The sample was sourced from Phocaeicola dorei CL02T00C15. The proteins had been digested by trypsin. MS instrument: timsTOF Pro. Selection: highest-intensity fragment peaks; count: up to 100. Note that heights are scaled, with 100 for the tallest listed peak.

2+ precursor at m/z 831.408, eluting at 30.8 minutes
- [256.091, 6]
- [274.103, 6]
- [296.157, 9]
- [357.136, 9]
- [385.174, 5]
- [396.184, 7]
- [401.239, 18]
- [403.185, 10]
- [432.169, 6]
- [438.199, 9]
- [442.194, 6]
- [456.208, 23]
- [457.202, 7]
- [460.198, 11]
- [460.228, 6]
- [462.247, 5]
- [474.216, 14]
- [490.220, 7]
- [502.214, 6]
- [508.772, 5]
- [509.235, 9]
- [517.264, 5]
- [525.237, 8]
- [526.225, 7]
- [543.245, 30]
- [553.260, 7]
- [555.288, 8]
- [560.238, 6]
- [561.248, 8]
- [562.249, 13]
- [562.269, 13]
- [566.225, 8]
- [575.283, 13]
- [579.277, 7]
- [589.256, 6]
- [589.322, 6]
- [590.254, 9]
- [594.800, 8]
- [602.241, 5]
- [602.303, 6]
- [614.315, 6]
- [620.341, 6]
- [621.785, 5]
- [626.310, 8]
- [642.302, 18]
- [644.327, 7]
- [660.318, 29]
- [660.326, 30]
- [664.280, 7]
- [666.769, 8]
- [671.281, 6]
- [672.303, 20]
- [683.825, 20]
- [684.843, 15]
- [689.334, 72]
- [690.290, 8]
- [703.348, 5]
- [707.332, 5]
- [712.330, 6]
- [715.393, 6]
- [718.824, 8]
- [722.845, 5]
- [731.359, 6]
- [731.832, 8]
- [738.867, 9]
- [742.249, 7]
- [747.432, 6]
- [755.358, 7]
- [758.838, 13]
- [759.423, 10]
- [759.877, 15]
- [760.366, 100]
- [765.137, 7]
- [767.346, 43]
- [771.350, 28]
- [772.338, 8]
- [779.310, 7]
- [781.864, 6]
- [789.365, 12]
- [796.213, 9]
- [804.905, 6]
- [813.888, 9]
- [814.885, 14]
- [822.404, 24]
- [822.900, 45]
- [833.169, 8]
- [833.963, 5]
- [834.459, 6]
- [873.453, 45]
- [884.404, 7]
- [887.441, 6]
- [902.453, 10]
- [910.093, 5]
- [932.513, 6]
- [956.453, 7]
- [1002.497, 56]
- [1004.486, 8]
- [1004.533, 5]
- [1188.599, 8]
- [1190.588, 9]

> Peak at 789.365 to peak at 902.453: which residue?
They sit 113.088 apart, and that matches leucine or isoleucine (L/I) (residue mass 113.084).

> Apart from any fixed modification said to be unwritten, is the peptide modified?
Nope.

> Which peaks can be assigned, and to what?
y5 575.283, y6 689.334, y7 760.366, y8 873.453, y9 1002.497, y11 1188.599, y11^2 594.800, y14^2 731.359, b4 403.185, b5 474.216, b6 561.248, b7 660.318, b8 789.365, b9 902.453, y6-NH3 672.303, y14-NH3^2 722.845, b4-H2O 385.174, b5-H2O 456.208, b6-H2O 543.245, b7-H2O 642.302, b8-H2O 771.350, parent-H2O^2 822.404, parent-NH3^2 822.900, internal SDA-H2O 256.091, internal SDA 274.103

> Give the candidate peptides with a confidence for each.
TVSDASVEIANNATNR (almost certain)

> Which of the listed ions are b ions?
b4, b5, b6, b7, b8 and b9.